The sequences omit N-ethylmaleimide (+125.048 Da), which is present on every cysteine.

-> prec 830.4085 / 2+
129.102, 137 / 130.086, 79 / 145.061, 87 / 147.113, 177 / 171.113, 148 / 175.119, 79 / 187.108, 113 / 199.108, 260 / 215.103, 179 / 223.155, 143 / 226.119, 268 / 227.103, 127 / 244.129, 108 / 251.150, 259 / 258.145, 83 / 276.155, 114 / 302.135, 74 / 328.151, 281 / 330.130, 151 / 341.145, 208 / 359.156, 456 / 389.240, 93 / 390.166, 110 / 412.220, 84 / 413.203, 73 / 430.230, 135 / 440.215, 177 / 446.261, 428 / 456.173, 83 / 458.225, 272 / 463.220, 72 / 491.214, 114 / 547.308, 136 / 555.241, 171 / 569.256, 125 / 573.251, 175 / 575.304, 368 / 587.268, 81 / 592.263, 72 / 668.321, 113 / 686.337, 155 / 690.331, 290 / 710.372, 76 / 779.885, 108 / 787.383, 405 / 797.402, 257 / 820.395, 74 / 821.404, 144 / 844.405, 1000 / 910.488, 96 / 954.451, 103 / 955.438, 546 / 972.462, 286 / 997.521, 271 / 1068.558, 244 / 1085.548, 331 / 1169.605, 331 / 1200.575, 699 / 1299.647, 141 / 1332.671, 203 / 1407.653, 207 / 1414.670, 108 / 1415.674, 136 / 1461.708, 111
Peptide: TPEYTASLSYTPTTK (99%)
Mods: none | Backbone bonds with an ion: 12 of 14 | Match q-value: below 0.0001
Fragment assignments: y1-H2O+ (129.102) | y1-NH3+ (130.086) | y1+ (147.113) | a2+ (171.113) | b2+ (199.108) | b3+ (328.151) | internal PEY (390.166) | y4+ (446.261) | a4+ (463.220) | b4+ (491.214) | y5+ (547.308) | b5+ (592.263) | y6+ (710.372) | y14++ (779.885) | y7+ (797.402) | parent-H2O++ (821.404) | y8+ (910.488) | y9+ (997.521) | y10+ (1068.558) | y11+ (1169.605) | y12+ (1332.671) | y13+ (1461.708)

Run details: Sample source (organism): Drosophila melanogaster. Sample details: strain: S2R+; material: cells; genotype: control knockdown (lacZ dsRNA). The protease here was trypsin. For these measurements the instrument was Q Exactive Plus and fragmentation was done by HCD.